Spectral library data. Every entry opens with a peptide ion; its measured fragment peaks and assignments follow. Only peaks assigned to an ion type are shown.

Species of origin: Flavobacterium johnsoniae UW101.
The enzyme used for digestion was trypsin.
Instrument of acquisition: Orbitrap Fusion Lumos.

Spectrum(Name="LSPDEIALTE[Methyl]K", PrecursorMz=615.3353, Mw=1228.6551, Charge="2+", peak_list=[(129.102, 15, "y1-H2O"), (130.086, 5, "y1-NH3"), (147.113, 18, "y1"), (157.097, 6, "int SP-CO"), (173.128, 36, "a2"), (185.092, 26, "int SP"), (201.123, 25, "b2"), (213.087, 39, "int PD"), (272.161, 11, "y2-H2O"), (290.172, 6, "y2"), (342.130, 45, "int PDE"), (391.219, 23, "y3"), (455.214, 12, "int PDEI"), (504.303, 20, "y4"), (506.272, 12, "y9-H2O++"), (515.278, 100, "y9++"), (526.253, 14, "int PDEIA"), (575.341, 43, "y5"), (639.336, 6, "int PDEIAL"), (688.425, 35, "y6"), (817.467, 51, "y7"), (914.483, 8, "y8-H2O"), (915.474, 7, "y8-NH3"), (932.493, 87, "y8"), (1029.547, 66, "y9"), (1116.581, 10, "y10")])
Estimated probability: 90%

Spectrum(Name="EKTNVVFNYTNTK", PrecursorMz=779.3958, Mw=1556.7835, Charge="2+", peak_list=[(147.112, 12, "y1"), (216.097, 32, "int TN"), (240.134, 90, "b2-H2O"), (248.160, 22, "y2"), (258.144, 30, "b2"), (315.165, 30, "int TNV"), (341.181, 16, "b3-H2O"), (359.192, 24, "b3"), (362.203, 27, "y3"), (414.233, 12, "int TNVV"), (455.225, 15, "b4-H2O"), (463.250, 35, "y4"), (554.293, 22, "b5-H2O"), (626.315, 16, "y5"), (740.355, 44, "y6"), (887.423, 90, "y7"), (986.493, 100, "y8"), (1085.563, 27, "y9"), (1199.610, 27, "y10"), (1300.648, 67, "y11")])
Estimated probability: 99%

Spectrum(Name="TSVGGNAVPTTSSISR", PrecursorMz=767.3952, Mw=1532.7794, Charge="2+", peak_list=[(189.087, 4, "b2"), (300.129, 4, "int GGNA"), (375.233, 3, "y3"), (499.215, 4, "b6-NH3"), (587.279, 4, "b7"), (830.433, 4, "y8-H2O"), (848.446, 100, "y8"), (947.515, 15, "y9"), (1018.549, 10, "y10"), (1132.598, 4, "y11"), (1189.615, 6, "y12"), (1246.633, 10, "y13")])
Estimated probability: 99%

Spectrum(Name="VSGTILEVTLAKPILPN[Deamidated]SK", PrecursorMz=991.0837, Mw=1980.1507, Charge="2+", peak_list=[(234.145, 57, "y2"), (327.167, 25, "b4-H2O"), (345.179, 23, "b4"), (359.193, 26, "int SGTI"), (428.216, 37, "y4-H2O"), (440.252, 22, "b5-H2O"), (446.225, 100, "y4"), (769.445, 49, "y7"), (897.535, 27, "y8"), (968.576, 20, "y9"), (1182.711, 38, "y11"), (1281.776, 23, "y12"), (1523.914, 39, "y14")])
Estimated probability: 99%